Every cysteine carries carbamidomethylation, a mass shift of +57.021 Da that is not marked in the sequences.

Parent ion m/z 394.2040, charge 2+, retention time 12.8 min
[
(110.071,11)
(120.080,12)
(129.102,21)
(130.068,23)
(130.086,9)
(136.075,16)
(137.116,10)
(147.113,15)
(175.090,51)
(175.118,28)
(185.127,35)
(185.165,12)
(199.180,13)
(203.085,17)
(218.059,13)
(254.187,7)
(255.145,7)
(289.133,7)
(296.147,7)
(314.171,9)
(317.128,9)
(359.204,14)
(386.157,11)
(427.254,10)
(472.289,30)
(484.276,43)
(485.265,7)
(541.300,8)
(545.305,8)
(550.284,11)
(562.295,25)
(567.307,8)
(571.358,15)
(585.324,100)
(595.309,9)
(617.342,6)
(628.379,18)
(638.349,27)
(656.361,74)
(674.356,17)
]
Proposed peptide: MATGLER[Label:13C(6)15N(4)]
P(correct): 99%
Elemental formula: C25[13C]6H56N6[15N]4O11S
Theoretical neutral mass: 786.3933 Da
Error: +0.1 ppm
Matched intensity: 47%
Measured neutral mass: 786.393 Da
Matched peaks:
175.090	a2
185.127	y1
203.085	b2
314.171	y2
427.254	y3
484.276	y4
585.324	y5
638.349	y6-18
656.361	y6

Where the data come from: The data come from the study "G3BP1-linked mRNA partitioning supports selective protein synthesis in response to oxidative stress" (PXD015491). Biological source: Homo sapiens. Enzyme: trypsin. Data were collected with HCD fragmentation on Orbitrap Fusion Lumos.